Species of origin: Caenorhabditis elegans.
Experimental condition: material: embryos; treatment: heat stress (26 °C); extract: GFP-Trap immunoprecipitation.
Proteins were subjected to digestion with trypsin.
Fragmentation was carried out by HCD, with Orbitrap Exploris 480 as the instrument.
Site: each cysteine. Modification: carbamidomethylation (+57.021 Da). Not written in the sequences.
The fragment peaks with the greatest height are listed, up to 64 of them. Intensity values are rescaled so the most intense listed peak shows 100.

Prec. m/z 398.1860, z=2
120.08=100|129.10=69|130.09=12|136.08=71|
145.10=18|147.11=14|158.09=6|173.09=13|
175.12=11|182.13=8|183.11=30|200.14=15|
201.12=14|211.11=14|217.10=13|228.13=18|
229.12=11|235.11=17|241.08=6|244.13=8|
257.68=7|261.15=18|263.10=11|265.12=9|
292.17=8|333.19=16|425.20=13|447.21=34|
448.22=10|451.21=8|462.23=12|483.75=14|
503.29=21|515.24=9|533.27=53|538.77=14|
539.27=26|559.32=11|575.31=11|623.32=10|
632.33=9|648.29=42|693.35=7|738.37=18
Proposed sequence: FDAETGR
Reliability: confident
PTMs: none | Molecular formula: C33H50N10O13 | Matched intensity: 31% | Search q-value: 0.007 | Observed mass: 794.357 Da | Order not shown by the fragments: T5-G6
Identified fragments: 175.12 y1, 333.19 y3, 462.23 y4, 533.27 y5, 648.29 y6, 263.10 b2, 158.09 y1-NH3, 235.11 a2, 120.08 imm. F